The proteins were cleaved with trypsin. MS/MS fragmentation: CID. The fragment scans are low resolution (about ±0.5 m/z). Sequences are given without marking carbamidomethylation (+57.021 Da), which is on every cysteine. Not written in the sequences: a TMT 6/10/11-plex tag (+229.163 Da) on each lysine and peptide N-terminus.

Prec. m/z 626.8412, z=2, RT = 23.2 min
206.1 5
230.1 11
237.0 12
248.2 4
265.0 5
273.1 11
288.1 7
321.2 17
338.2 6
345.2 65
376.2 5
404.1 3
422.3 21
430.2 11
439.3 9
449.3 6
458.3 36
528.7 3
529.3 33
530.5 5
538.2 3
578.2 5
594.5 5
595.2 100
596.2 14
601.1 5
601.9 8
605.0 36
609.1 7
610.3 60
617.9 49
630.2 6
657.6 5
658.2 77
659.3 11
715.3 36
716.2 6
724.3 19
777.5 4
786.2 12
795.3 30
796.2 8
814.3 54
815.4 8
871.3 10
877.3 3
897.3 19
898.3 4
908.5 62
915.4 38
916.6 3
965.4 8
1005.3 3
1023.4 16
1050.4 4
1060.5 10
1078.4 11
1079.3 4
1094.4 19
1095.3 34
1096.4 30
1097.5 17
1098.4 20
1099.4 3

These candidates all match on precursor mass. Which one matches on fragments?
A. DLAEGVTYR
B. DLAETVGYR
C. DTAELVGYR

Best fit: A

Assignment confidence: 0.99
Labelled peaks:
y2: 338.2
b1: 345.2
a2: 430.2
y3: 439.3
b2: 458.3
b3: 529.3
b3 M+1: 530.5
y4: 538.2
y5-17: 578.2
y5: 595.2
y5 M+1: 596.2
precursor-18^2+: 617.9
b4: 658.2
b4 M+1: 659.3
b5: 715.3
b5 M+1: 716.2
y6: 724.3
y7: 795.3
y7 M+1: 796.2
b6: 814.3
b6 M+1: 815.4
b7-18: 897.3
b7-18 M+1: 898.3
y8: 908.5
b7: 915.4
b8-18: 1060.5
b8: 1078.4
b8 M+1: 1079.3